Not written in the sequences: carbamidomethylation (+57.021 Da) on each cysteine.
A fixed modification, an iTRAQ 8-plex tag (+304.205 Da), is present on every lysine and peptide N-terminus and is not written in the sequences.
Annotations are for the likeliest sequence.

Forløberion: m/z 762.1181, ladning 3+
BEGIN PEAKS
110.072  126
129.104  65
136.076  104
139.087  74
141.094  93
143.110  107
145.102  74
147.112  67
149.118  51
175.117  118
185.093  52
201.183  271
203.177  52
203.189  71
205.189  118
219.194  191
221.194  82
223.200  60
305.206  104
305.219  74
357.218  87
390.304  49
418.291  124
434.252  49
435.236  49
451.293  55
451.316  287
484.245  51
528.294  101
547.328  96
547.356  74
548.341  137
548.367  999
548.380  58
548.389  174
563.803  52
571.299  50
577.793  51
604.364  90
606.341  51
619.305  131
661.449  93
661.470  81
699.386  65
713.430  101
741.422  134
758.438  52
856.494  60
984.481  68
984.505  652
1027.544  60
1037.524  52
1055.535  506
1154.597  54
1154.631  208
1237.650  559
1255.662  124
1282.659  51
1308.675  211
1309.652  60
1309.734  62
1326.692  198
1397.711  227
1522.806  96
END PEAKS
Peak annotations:
* 110.072 = immonium H
* 390.304 = a1
* 418.291 = b1
* 435.236 = b5++
* 451.316 = y1
* 484.245 = b6-NH3++
* 547.328 = b2
* 548.367 = y2
* 604.364 = b3
* 661.449 = y3
* 741.422 = b4
* 984.505 = b6
* 1027.544 = a7
* 1037.524 = b7-H2O
* 1055.535 = b7
* 1154.597 = b8
* 1237.650 = b9-H2O
* 1255.662 = b9
* 1308.675 = b10-H2O
* 1309.652 = b10-NH3
* 1326.692 = b10
* 1397.711 = b11
Sequence: IEGHQDAVTAALLIPK
Match confidence: very strong, 99%
Modifications: only the fixed ones
Elemental formula: C89[13C]14H174N26[15N]2O29
Theoretical neutral mass: 2283.3412 Da
Mass error: -3.8 ppm
Share of listed intensity explained: 56%
Cleavages seen: 14 of 15
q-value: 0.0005
From protein: FYVE-type domain-containing protein (WDFY1, A0ABI7ZIZ5)
Position in protein: 20-35
Organism: Felis catus
Precursor neutral mass: 2283.332 Da

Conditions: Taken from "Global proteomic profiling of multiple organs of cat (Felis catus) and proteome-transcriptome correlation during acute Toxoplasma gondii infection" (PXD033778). Source organism: Felis catus. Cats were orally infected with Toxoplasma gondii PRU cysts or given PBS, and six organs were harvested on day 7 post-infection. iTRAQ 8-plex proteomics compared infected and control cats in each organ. Sample conditions: time: 7 days post-infection. Cleaved with trypsin. Instrument = TripleTOF 5600.